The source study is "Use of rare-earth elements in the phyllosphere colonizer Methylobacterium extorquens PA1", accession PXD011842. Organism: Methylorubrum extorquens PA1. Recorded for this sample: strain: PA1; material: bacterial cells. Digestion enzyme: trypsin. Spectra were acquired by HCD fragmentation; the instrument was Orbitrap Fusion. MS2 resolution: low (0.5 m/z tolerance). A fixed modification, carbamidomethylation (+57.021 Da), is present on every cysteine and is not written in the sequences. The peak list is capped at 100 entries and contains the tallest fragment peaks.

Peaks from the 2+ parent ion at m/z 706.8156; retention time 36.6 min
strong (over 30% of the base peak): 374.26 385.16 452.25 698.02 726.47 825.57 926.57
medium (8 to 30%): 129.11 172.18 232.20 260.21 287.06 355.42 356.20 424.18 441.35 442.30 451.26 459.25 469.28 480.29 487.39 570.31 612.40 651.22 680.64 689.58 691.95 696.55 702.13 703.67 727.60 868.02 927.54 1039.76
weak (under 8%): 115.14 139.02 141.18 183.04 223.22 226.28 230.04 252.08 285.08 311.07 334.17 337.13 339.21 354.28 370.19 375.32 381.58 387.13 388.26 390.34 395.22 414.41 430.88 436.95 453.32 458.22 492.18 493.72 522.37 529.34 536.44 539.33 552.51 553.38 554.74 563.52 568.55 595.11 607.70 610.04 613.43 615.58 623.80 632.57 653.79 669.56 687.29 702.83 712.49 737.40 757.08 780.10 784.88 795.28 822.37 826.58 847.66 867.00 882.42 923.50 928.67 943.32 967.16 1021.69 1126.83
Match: GGGDSLTVNCGYGR, firm
Formula: C56H89N19O22S
Monoisotopic mass: 1411.6150 Da
Precursor mass error: +1.1 ppm
Share of listed intensity explained: 47%
Cleavages seen: 9 of 13
Residues the ladder does not order: D4-S5, G11-Y12, G13-R14
Matched peaks: b2 115.14 | b3 172.18 | y2 232.20 | b5-H2O 356.20 | b5 374.26 | b5 13C 375.32 | y4 452.25 | y4 13C 453.32 | b6-H2O 469.28 | b6 487.39 | b7-H2O 570.31 | y5 612.40 | y5 13C 613.43 | p-H2O²⁺ 698.02 | y6 726.47 | y6 13C 727.60 | y7 825.57 | y7 13C 826.58 | y8 926.57 | y8 13C 927.54 | y9-H2O 1021.69 | y9 1039.76